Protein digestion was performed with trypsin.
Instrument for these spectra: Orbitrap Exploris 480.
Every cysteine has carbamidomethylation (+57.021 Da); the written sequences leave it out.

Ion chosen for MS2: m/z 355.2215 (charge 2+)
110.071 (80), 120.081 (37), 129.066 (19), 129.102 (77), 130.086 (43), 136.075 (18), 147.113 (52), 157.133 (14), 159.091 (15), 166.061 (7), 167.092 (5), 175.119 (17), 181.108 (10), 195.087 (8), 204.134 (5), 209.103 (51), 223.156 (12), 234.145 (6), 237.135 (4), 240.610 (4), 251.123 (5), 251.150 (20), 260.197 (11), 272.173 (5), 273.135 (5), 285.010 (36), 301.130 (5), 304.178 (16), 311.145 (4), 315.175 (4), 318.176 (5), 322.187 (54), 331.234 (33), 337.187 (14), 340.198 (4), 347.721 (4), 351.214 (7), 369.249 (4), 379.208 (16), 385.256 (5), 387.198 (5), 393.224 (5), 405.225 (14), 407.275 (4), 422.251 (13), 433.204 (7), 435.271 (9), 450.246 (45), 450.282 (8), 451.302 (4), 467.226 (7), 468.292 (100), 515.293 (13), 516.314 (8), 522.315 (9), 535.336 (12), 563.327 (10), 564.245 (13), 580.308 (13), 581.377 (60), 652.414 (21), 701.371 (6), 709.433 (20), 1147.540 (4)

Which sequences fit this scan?
1) GAIHAIK, probability 99%

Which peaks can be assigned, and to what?
* 110.071 = immonium H
* 129.066 = b2
* 129.102 = y1-H2O
* 130.086 = y1-NH3
* 147.113 = y1
* 181.108 = internal HA-CO
* 209.103 = internal HA
* 223.156 = internal IH-CO
* 251.150 = internal IH
* 260.197 = y2
* 322.187 = internal AIH
* 331.234 = y3
* 351.214 = a4
* 379.208 = b4
* 393.224 = internal AIHA
* 422.251 = a5
* 435.271 = internal IHAI
* 450.246 = b5
* 450.282 = y4-H2O
* 468.292 = y4
* 535.336 = a6
* 563.327 = b6
* 581.377 = y5
* 652.414 = y6
* 709.433 = p

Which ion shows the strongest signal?
Identity of m/z 468.292: y4 - the last 4 residues (HAIK), charge 1+.

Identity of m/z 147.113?
That's y1 at m/z 147.113, in other words the last residue (K), charge 1+.

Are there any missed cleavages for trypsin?
Missed sites: 0.